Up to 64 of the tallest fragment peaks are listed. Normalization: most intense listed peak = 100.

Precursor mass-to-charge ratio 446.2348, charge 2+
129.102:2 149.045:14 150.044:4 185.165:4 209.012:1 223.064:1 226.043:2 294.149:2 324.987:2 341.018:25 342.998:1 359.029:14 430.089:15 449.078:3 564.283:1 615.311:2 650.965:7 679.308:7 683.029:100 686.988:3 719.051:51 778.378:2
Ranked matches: {"IVDGNVKM(ox)": 0.90}
Formula: C37H66N10O13S
Calculated mass: 890.4532 Da
Precursor error: +2.1 ppm
Bond coverage: 4 of 7
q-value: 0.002
Order not fixed by the main ion series: G4-V6, K7-M8
Fragment annotation: a2 185.165; y2 294.149; y5 564.283; y6-CH4SO 615.311; y6 679.308; y7 778.378

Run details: The biological material was derived from Homo sapiens. The sample: material: primary tumor tissue (large intestine); clinical group: colorectal adenocarcinoma; extract: HLA class I peptides (W6/32 immunoprecipitation). Was there a digestion step? No, the peptides were measured without protease treatment. Mass spectrometer used: Orbitrap Ascend.